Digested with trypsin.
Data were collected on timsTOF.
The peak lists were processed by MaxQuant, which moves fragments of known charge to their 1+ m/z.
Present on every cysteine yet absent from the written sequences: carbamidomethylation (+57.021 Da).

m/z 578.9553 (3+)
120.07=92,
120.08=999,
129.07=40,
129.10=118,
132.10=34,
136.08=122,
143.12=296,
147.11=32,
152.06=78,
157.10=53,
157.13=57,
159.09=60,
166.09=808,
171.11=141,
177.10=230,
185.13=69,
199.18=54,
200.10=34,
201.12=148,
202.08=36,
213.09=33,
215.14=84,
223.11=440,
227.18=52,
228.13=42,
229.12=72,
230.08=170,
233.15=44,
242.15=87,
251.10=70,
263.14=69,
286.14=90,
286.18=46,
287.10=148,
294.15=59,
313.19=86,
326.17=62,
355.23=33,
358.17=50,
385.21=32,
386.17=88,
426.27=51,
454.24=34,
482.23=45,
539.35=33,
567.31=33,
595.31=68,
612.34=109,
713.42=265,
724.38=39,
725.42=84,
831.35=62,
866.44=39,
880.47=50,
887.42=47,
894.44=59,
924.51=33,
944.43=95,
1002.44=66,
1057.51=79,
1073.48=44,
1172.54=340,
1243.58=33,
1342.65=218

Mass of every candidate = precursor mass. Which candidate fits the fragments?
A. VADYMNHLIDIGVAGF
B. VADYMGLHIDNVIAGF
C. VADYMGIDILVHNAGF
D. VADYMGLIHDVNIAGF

A
Matches (b and y ions) = 10 for A, 6 for B, 5 for C and 5 for D.

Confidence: 99%
Peak identities:
166.09,y1
223.11,y2
294.15,y3
171.11,b2
286.14,b3
831.35,b7
944.43,b8
1057.51,b9
1172.54,b10
1342.65,b12
143.12,a2
129.07,internal AG
129.10,internal GV-CO
157.10,internal GV
199.18,internal LI-CO
201.12,internal ID-CO
227.18,internal LI
228.13,internal GVA
229.12,internal ID
385.21,internal DIGV
120.08,Imm-F
136.08,Imm-Y